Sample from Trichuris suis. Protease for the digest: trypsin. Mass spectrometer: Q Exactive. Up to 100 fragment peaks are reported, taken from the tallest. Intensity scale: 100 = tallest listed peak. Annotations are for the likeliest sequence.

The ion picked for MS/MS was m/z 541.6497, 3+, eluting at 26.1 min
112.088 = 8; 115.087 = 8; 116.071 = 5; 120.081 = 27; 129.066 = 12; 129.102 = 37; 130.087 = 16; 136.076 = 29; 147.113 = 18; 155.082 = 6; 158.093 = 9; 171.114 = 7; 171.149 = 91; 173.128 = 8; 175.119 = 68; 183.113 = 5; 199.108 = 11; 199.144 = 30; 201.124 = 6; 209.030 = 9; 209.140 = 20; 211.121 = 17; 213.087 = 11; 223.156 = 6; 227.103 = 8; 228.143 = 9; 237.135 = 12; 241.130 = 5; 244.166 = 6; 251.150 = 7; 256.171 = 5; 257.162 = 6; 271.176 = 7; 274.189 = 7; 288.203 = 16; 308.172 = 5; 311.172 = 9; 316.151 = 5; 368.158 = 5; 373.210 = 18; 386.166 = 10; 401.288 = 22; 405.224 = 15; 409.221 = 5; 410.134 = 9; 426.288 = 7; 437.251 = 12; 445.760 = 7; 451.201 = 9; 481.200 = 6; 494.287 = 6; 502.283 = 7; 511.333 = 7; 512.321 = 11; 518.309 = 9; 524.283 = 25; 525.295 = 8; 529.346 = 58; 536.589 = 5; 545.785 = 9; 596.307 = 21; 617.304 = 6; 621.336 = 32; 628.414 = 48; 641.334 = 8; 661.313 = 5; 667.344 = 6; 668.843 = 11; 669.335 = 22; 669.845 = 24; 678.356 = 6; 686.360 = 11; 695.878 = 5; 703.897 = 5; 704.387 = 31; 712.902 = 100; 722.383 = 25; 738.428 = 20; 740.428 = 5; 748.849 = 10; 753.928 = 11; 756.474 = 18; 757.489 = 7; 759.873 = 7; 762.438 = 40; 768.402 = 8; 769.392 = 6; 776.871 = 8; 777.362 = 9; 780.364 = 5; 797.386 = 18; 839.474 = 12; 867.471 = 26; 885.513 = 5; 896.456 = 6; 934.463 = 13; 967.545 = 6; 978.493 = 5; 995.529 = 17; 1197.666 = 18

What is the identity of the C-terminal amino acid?
R, that is, arginine.

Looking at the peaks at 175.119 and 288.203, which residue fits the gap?
The spacing comes out at 113.084. That corresponds to leucine or isoleucine (L/I), residue mass 113.084.

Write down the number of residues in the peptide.
14 residues in total.

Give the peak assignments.
  175.119 y1
  288.203 y2
  401.288 y3
  529.346 y4
  628.414 y5
  756.474 y6
  885.513 y7
  1197.666 y10
  712.902 y12^2
  762.438 y13^2
  199.144 b2
  426.288 b4
  738.428 b7
  867.471 b8
  995.529 b9
  158.093 y1-17
  271.176 y2-17
  511.333 y4-18
  512.321 y4-17
  703.897 y12-18^2
  704.387 y12-17^2
  753.928 y13-17^2
  978.493 b9-17
  171.149 a2
  839.474 a8
  171.114 VA internal
  199.108 PT internal
  112.088 immonium R-17

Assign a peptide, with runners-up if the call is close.
1) VVARPTNEQVQLLR (confidence 99%)

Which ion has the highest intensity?
Peak m/z 712.902 -> y12^2: the last 12 residues (ARPTNEQVQLLR), charge 2+.